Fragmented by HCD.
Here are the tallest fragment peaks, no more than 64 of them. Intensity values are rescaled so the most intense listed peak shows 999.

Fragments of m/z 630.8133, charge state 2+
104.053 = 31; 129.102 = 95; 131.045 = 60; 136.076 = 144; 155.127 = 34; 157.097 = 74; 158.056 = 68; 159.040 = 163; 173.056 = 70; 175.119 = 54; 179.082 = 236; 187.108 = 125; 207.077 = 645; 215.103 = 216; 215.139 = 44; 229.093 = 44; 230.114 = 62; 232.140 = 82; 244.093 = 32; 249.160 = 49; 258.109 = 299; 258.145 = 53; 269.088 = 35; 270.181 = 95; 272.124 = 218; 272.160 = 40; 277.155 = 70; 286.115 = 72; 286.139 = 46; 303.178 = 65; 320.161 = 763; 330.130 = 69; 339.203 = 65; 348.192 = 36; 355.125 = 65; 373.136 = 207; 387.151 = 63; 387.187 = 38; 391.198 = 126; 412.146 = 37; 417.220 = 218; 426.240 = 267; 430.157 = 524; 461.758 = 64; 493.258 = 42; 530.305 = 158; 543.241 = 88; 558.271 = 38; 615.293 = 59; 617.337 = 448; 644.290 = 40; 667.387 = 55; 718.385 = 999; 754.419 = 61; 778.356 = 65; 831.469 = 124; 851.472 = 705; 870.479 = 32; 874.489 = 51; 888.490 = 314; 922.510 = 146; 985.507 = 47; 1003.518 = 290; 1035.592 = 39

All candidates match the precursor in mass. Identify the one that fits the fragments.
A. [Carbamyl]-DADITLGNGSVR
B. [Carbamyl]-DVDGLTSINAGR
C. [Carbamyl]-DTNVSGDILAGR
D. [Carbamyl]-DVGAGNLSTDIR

B. How many b and y ions does each candidate match? 2 for A, 16 for B, 4 for C and 4 for D.

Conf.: firm
Matched peaks: 718.385 y7; 430.157 b4; 617.337 y6; 888.490 y9; 258.109 b2; 1003.518 y10; 417.220 y4; 272.124 int VDG; 215.103 int VD; 373.136 b3; 159.040 b1; 530.305 y5; 187.108 int VD-CO; 831.469 y8; 543.241 b5; 232.140 y2; 173.056 int DG; 303.178 y3; 355.125 b3-H2O; 230.114 a2; 131.045 a1; 175.119 y1; 985.507 y10-H2O; 286.139 int DGL; 215.139 int LT; 493.258 y10-H2O^2+; 644.290 b6; 272.160 int GLT; 387.187 int DGLT; 412.146 b4-H2O; 870.479 y9-H2O